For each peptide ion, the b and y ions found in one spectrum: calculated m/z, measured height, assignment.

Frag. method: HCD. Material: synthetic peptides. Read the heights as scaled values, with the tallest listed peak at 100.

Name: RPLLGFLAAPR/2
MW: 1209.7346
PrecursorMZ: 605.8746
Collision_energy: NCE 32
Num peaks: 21
175.12 47 y(1)
254.16 3 b(2)
272.17 17 y(2)
343.21 6 y(3)
367.25 4 b(3)
399.26 8 b(7)^2+
414.25 7 y(4)
434.77 6 b(8)^2+
480.33 3 b(4)
527.33 4 y(5)
527.82 16 y(10)^2+
674.40 7 y(6)
684.42 14 b(6)
731.42 21 y(7)
797.50 16 b(7)
844.50 21 y(8)
868.54 22 b(8)
939.58 59 b(9)
957.59 13 y(9)
1036.63 11 b(10)
1054.64 100 y(10)

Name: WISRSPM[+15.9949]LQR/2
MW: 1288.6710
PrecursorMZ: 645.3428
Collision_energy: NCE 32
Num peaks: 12
175.12 100 y(1)
300.17 18 b(2)
303.18 5 y(2)
387.20 8 b(3)
494.26 5 b(8)^2+
543.30 28 b(4)
630.34 30 b(5)
660.35 15 y(5)
747.38 17 y(6)
874.42 5 b(7)
987.51 10 b(8)
1115.57 14 b(9)

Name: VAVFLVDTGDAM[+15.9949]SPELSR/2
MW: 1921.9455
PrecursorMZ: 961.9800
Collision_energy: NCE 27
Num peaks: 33
171.11 15 b(2)
175.12 5 y(1)
262.15 10 y(2)
270.18 31 b(3)
375.24 6 y(3)
417.25 20 b(4)
504.28 1 y(4)
530.33 55 b(5)
590.27 3 y(11)^2+
601.33 22 y(5)
629.40 14 b(6)
647.78 1 y(12)^2+
688.36 23 y(6)
697.32 4 y(13)^2+
744.43 6 b(7)
753.86 2 y(14)^2+
827.39 7 y(15)^2+
835.40 12 y(7)
845.48 5 b(8)
876.93 2 y(16)^2+
902.50 1 b(9)
906.43 21 y(8)
1017.53 2 b(10)
1021.46 14 y(9)
1078.48 51 y(10)
1088.56 3 b(11)
1179.53 37 y(11)
1235.60 2 b(12)
1294.56 100 y(12)
1322.63 2 b(13)
1393.63 66 y(13)
1506.71 24 y(14)
1653.78 10 y(15)

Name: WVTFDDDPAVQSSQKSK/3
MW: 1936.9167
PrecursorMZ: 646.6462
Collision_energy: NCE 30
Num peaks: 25
147.11 11 y(1)
234.14 13 y(2)
286.15 28 b(2)
362.24 8 y(3)
387.20 8 b(3)
396.71 3 y(7)^2+
446.25 4 y(8)^2+
490.30 3 y(4)
530.29 60 y(10)^2+
577.33 14 y(5)
587.81 14 y(11)^2+
645.32 15 y(12)^2+
664.36 38 y(6)
702.83 31 y(13)^2+
776.37 35 y(14)^2+
792.42 46 y(7)
826.89 100 y(15)^2+
876.43 18 y(16)^2+
879.35 6 b(7)
891.49 21 y(8)
962.53 7 y(9)
1059.58 67 y(10)
1174.61 8 y(11)
1289.63 8 y(12)
1404.66 12 y(13)

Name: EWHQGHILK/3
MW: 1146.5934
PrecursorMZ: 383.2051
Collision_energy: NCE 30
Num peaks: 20
147.11 100 y(1)
187.14 11 y(3)^2+
255.67 16 y(4)^2+
260.20 68 y(2)
284.18 14 y(5)^2+
316.13 1 b(2)
348.21 4 y(6)^2+
373.28 30 y(3)
388.17 9 b(6)^2+
416.74 58 y(7)^2+
444.71 2 b(7)^2+
453.19 7 b(3)
501.25 15 b(8)^2+
509.78 1 y(8)^2+
510.34 7 y(4)
567.36 18 y(5)
638.27 1 b(5)
695.42 13 y(6)
775.33 7 b(6)
832.48 2 y(7)

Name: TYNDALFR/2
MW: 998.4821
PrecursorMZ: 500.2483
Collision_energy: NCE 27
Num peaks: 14
175.12 3 y(1)
265.12 18 b(2)
322.19 6 y(2)
368.19 1 y(6)^2+
379.16 1 b(3)
435.27 8 y(3)
449.72 4 y(7)^2+
494.19 2 b(4)
506.31 14 y(4)
565.23 1 b(5)
621.34 18 y(5)
678.31 1 b(6)
735.38 100 y(6)
898.44 6 y(7)

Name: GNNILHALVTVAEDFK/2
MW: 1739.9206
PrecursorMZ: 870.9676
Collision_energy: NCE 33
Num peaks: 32
147.11 46 y(1)
172.07 32 b(2)
286.11 84 b(3)
294.18 100 y(2)
399.20 61 b(4)
409.21 36 y(3)
512.28 15 b(5)
517.29 5 b(10)^2+
538.25 19 y(4)
602.35 3 b(12)^2+
609.29 43 y(5)
615.33 38 y(11)^2+
649.34 48 b(6)
671.87 8 y(12)^2+
708.36 20 y(6)
720.38 58 b(7)
785.44 10 y(14)^2+
809.40 48 y(7)
833.46 39 b(8)
842.46 3 y(15)^2+
908.47 29 y(8)
932.53 38 b(9)
1021.56 48 y(9)
1033.58 17 b(10)
1092.59 73 y(10)
1132.65 8 b(11)
1203.68 12 b(12)
1229.65 83 y(11)
1332.73 7 b(13)
1342.74 41 y(12)
1447.75 25 b(14)
1594.82 5 b(15)

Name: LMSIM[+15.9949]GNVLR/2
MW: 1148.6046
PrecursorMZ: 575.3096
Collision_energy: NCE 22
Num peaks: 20
175.12 10 y(1)
245.13 41 b(2)
288.20 10 y(2)
332.16 15 b(3)
353.19 7 y(6)^2+
387.27 4 y(3)
409.73 7 y(7)^2+
445.25 4 b(4)
453.25 52 y(8)^2+
501.31 3 y(4)
518.77 26 y(9)^2+
558.34 28 y(5)
592.28 6 b(5)
705.37 48 y(6)
763.35 1 b(7)
818.46 16 y(7)
862.42 2 b(8)
905.49 100 y(8)
975.50 2 b(9)
1036.53 6 y(9)

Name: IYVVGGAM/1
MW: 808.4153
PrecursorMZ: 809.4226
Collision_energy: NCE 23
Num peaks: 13
150.06 1 y(1)
221.10 1 y(2)
277.15 22 b(2)
278.12 2 y(3)
335.14 8 y(4)
376.22 80 b(3)
434.21 82 y(5)
475.29 51 b(4)
532.31 27 b(5)
533.28 31 y(6)
589.33 29 b(6)
660.37 100 b(7)
696.34 4 y(7)

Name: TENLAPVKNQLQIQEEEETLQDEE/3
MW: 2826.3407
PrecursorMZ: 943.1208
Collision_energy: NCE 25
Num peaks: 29
148.06 66 y(1)
231.10 10 b(2)
277.10 16 y(2)
345.14 19 b(3)
392.13 52 y(3)
458.22 59 b(4)
520.19 78 y(4)
529.26 100 b(5)
548.29 13 b(10)^2+
604.84 13 b(11)^2+
633.27 14 y(5)
668.86 41 b(12)^2+
725.41 62 b(13)^2+
734.32 11 y(6)
789.44 11 b(14)^2+
863.36 14 y(7)
918.48 15 b(16)^2+
983.00 40 b(17)^2+
1047.52 33 b(18)^2+
1098.04 55 b(19)^2+
1150.05 50 y(19)^2+
1154.59 14 b(20)^2+
1208.66 19 b(11)
1218.62 39 b(21)^2+
1276.13 15 b(22)^2+
1336.72 18 b(12)
1340.65 11 b(23)^2+
1378.55 14 y(11)
1449.81 12 b(13)

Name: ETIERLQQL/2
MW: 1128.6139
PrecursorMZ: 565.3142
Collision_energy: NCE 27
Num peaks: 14
132.10 41 y(1)
231.10 44 b(2)
260.16 62 y(2)
344.18 9 b(3)
388.22 10 y(3)
435.74 8 b(7)^2+
450.27 13 y(7)^2+
499.77 12 b(8)^2+
629.33 21 b(5)
657.40 52 y(5)
742.41 32 b(6)
786.45 100 y(6)
899.53 100 y(7)
998.53 36 b(8)

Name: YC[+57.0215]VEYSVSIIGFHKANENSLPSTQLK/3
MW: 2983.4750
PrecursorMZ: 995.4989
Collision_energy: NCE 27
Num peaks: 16
147.11 11 y(1)
324.10 100 b(2)
423.17 41 b(3)
552.21 34 b(4)
673.39 69 y(6)
715.28 10 b(5)
786.47 10 y(7)
885.96 28 y(16)^2+
942.50 13 y(17)^2+
1042.56 24 y(19)^2+
1092.09 22 y(20)^2+
1135.61 28 y(21)^2+
1217.14 37 y(22)^2+
1281.66 36 y(23)^2+
1301.67 12 y(12)
1331.20 34 y(24)^2+

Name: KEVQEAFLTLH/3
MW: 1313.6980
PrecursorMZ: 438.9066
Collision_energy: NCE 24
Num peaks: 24
156.08 57 y(1)
185.61 1 y(3)^2+
242.15 12 y(4)^2+
243.14 8 b(4)^2+
258.14 3 b(2)
269.16 19 y(2)
307.66 33 b(5)^2+
315.68 27 y(5)^2+
343.18 15 b(6)^2+
351.20 2 y(6)^2+
357.21 12 b(3)
370.21 60 y(3)
415.72 1 y(7)^2+
416.71 1 b(7)^2+
473.26 1 b(8)^2+
483.29 88 y(4)
485.27 30 b(4)
523.78 1 b(9)^2+
614.31 93 b(5)
630.36 100 y(5)
685.35 64 b(6)
701.40 15 y(6)
830.44 4 y(7)
832.42 20 b(7)

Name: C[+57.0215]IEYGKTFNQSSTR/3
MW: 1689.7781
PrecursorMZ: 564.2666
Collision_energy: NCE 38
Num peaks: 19
175.12 43 y(1)
274.12 30 b(2)
276.17 7 y(2)
363.20 15 y(3)
403.16 14 b(3)
450.23 48 y(4)
534.78 11 y(9)^2+
563.29 20 y(10)^2+
578.29 31 y(5)
621.28 2 b(10)^2+
644.82 10 y(11)^2+
692.33 61 y(6)
709.34 10 y(12)^2+
839.40 64 y(7)
852.39 2 b(7)
940.45 100 y(8)
1068.54 6 y(9)
1125.56 21 y(10)
1288.63 2 y(11)